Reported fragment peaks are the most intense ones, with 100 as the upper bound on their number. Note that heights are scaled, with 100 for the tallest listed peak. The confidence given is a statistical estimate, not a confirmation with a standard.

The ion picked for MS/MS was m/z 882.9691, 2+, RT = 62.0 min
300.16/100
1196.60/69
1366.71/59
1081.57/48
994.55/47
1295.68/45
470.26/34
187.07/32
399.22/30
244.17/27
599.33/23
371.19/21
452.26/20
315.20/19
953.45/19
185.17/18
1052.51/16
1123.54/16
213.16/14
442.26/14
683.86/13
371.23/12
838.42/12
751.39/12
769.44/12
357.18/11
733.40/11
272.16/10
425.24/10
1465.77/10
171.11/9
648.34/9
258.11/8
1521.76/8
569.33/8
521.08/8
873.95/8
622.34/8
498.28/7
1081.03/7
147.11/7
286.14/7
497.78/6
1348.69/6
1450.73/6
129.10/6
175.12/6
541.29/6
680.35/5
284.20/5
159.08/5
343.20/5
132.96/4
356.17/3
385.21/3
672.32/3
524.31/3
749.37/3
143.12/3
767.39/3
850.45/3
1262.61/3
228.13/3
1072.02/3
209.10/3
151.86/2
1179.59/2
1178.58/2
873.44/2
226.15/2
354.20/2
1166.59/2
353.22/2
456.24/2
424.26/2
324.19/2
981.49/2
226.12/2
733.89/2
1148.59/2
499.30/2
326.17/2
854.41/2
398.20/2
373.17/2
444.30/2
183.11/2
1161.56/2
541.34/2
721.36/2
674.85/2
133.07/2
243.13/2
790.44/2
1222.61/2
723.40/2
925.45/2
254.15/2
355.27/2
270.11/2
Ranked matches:
1. GELVAVDSPQGIFHAPK (0.99)
PTMs: none
Formula: C80H125N21O24
Mass error: +1.7 ppm
Bonds covered: 13 of 16
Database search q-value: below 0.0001
Source protein: Amino acid ABC transporter ATP-binding protein, PAAT family (Pden_0719, A1AZY7)
Order not shown by the fragments: G1-E2, P9-Q10, G11-I12
Annotated peaks: {"147.11": "y1", "244.17": "y2", "315.20": "y3", "452.26": "y4", "599.33": "y5", "769.44": "y7", "994.55": "y9", "497.78": "y9++", "1081.57": "y10", "1196.60": "y11", "1295.68": "y12", "648.34": "y12++", "1366.71": "y13", "683.86": "y13++", "1465.77": "y14", "733.40": "y14++", "187.07": "b2", "300.16": "b3", "399.22": "b4", "470.26": "b5", "569.33": "b6", "1450.73": "b14", "1521.76": "b15", "129.10": "y1-H2O", "226.15": "y2-H2O", "1178.58": "y11-H2O", "1348.69": "y13-H2O", "674.85": "y13-H2O++", "1148.59": "b12-H2O", "159.08": "a2", "272.16": "a3", "371.23": "a4", "442.26": "a5", "143.12": "internal-VA-CO", "171.11": "internal-VA", "185.17": "internal-LV-CO", "209.10": "internal-HA", "213.16": "internal-LV", "226.12": "internal-PQ", "243.13": "internal-EL", "284.20": "internal-LVA", "286.14": "internal-AVD", "356.17": "internal-FHA", "373.17": "internal-AVDS", "385.21": "internal-VAVD", "680.35": "internal-PQGIFH", "498.28": "y9++ 13C", "1179.59": "y11-H2O 13C"}

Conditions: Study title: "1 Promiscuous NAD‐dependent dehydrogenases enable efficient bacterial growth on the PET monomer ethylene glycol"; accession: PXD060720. Biological source: Paracoccus denitrificans SD1. Experimental condition: material: cells. Protease for the digest: trypsin. For these measurements the instrument was Orbitrap Exploris 480 and fragmentation was done by HCD.